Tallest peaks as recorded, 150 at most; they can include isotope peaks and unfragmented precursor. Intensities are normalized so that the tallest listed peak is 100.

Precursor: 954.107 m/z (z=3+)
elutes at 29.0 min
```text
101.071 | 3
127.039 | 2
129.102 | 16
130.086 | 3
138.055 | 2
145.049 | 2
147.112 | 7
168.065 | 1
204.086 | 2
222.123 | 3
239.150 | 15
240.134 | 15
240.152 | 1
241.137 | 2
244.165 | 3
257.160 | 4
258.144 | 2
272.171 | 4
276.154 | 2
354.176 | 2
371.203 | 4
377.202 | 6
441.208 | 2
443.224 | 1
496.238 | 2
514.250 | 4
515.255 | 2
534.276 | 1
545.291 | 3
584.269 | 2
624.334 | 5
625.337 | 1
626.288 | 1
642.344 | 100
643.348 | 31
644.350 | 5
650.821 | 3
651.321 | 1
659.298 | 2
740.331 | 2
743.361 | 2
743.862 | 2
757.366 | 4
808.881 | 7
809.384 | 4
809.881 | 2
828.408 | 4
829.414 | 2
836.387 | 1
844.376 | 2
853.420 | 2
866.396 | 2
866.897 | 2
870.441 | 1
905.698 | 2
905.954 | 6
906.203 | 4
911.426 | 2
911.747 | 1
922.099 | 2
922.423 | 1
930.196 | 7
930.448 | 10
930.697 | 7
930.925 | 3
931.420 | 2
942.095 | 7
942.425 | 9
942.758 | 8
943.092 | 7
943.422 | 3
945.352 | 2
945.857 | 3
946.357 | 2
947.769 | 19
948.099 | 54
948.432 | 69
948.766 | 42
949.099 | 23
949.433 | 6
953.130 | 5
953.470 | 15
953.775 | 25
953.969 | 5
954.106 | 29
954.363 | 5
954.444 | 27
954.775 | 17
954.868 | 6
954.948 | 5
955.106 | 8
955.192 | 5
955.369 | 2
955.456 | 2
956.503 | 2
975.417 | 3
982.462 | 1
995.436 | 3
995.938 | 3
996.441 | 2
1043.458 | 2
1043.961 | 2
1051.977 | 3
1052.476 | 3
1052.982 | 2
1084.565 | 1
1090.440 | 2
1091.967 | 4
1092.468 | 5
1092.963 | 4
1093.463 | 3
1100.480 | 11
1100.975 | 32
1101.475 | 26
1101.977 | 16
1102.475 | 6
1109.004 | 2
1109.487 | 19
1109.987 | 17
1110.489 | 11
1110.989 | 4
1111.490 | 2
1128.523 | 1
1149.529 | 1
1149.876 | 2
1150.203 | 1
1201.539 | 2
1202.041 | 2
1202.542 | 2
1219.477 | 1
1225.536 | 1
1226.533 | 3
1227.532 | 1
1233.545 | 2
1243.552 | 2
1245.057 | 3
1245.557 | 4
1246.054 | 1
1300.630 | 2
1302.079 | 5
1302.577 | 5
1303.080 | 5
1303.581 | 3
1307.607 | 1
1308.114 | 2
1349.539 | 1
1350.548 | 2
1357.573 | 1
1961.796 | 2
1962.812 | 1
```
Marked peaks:
a1: 101.071
y1-H2O: 129.102
y1-NH3: 130.086
y1: 147.112
b2-H2O: 239.150
b2-NH3: 240.134
b2-H2O isotope: 240.152
b2-NH3 isotope: 241.137
b2: 257.160
y2-H2O: 258.144
y2: 276.154
b3-NH3: 354.176
b3: 371.203
y3: 377.202
b4-NH3: 441.208
QKAD internal: 443.224
PPATE internal: 496.238
y10-NH3 2+: 534.276
y5: 545.291
y6-H2O: 624.334
y6-H2O isotope: 625.337
b6-NH3: 626.288
y6: 642.344
y6 isotope: 643.348
y6 2nd isotope: 644.350
y12 2+: 650.821
y12 2+ isotope: 651.321
b7-NH3: 740.331
y14 2+: 743.361
y14 2+ isotope: 743.862
y15 2+: 808.881
y15 2+ isotope: 809.384
y15 2+ 2nd isotope: 809.881
y8: 828.408
y8 isotope: 829.414
b8-NH3: 853.420
y16 2+: 866.396
y16 2+ isotope: 866.897
b8: 870.441
precursor-H2O 3+: 947.769
precursor-NH3 3+: 948.099
precursor-NH3 3+ isotope: 948.432
precursor-NH3 3+ 2nd isotope: 948.766
precursor-NH3 3+ 3rd isotope: 949.099
precursor 3+: 953.775
precursor 3+ isotope: 954.106
precursor 3+ 2nd isotope: 954.444
precursor 3+ 3rd isotope: 954.775
y9: 956.503
b9-NH3: 982.462
y18 2+: 995.436
y18 2+ isotope: 995.938
y18 2+ 2nd isotope: 996.441
b19-NH3 2+: 1043.458
b19-NH3 2+ isotope: 1043.961
b19 2+: 1051.977
b19 2+ isotope: 1052.476
b19 2+ 2nd isotope: 1052.982
y10: 1084.565
b20-H2O 2+: 1100.480
b20-NH3 2+: 1100.975
b20-NH3 2+ isotope: 1101.475
b20-NH3 2+ 2nd isotope: 1101.977
b20-NH3 2+ 3rd isotope: 1102.475
y20 2+: 1109.004
b20 2+: 1109.487
b20 2+ isotope: 1109.987
b20 2+ 2nd isotope: 1110.489
b20 2+ 3rd isotope: 1110.989
b10: 1128.523
y22 2+: 1201.539
y22 2+ isotope: 1202.041
y22 2+ 2nd isotope: 1202.542
b11-H2O: 1225.536
b11-NH3: 1226.533
b11-NH3 isotope: 1227.532
b23-NH3 2+: 1233.545
b11: 1243.552
y23 2+: 1245.057
y23 2+ isotope: 1245.557
y23 2+ 2nd isotope: 1246.054
y12: 1300.630
y24 2+: 1302.079
y24 2+ isotope: 1302.577
y24 2+ 2nd isotope: 1303.080
y24 2+ 3rd isotope: 1303.581
b12-NH3: 1357.573
Peptide: QKNSGQNLEEDMGQSEQKADPPATEK at M+1
Match probability: 90%
Chemical formula: C115H187N35O48S
Calculated monoisotopic mass: 2858.2988 Da
Intensity explained: 78%
Protein: GrpE protein homolog 1, mitochondrial (GRPEL1, Q9HAV7)
Protein's organism: Homo sapiens
Observed mass: 2859.299 Da (M+1 peak)
Order not fixed by the main ion series: Q1-K2, G5-Q6, N7-L8, G13-Q14, S15-E16, P22-A23

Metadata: Sample source (organism): Homo sapiens. Recorded for this sample: method: strong cation exchange fractionation; extract: strong cation exchange peptide fraction; fraction: SCX fraction 4. Enzyme used for proteolysis: trypsin. Tandem mass spectra were obtained by HCD.